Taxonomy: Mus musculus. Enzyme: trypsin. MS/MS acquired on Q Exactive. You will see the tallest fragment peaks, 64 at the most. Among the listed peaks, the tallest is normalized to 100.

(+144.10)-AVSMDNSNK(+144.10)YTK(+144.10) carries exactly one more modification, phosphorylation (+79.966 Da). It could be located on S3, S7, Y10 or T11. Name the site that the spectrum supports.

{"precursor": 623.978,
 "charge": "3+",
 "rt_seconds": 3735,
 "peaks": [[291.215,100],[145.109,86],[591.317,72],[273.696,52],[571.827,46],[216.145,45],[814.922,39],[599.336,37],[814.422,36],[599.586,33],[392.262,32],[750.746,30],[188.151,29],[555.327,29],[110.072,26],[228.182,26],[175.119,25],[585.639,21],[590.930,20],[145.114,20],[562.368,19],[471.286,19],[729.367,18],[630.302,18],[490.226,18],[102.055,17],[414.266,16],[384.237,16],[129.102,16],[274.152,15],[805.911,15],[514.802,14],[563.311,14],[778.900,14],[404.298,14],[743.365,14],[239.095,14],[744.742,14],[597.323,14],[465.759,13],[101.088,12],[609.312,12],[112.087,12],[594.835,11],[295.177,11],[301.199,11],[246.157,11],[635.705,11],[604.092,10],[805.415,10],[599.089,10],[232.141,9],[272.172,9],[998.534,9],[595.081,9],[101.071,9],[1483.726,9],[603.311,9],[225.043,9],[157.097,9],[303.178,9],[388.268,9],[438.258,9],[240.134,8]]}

The modification sits at S3, so the peptide is (+144.10)-AVS(+79.97)MDNSNK(+144.10)YTK(+144.10). The site that agrees with y6 2+ at 514.802 and y7 2+ at 571.827 is S3 and not S7. Modification at S3 explains y5 2+ at 471.286, y3 at 555.327 and y7 2+ at 571.827; modification at Y10 does not. On the basis of y2 at 392.262, y3 at 555.327 and y7 2+ at 571.827, the site that fits is S3, not T11.

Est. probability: 99%
Peak assignments: 145.109 is cleaved tag | 188.151 is a1 | 216.145 is b1 | 291.215 is y1 | 384.237 is b3-H3PO4 | 392.262 is y2 | 414.266 is y4 2+ | 471.286 is y5 2+ | 514.802 is y6 2+ | 555.327 is y3 | 563.311 is y7-NH3 2+ | 571.827 is y7 2+ | 591.317 is precursor-H3PO4 3+ | 609.312 is b9-H3PO4 2+ | 630.302 is b5-H3PO4 | 729.367 is y10-H3PO4 2+ | 778.900 is y11-H3PO4 2+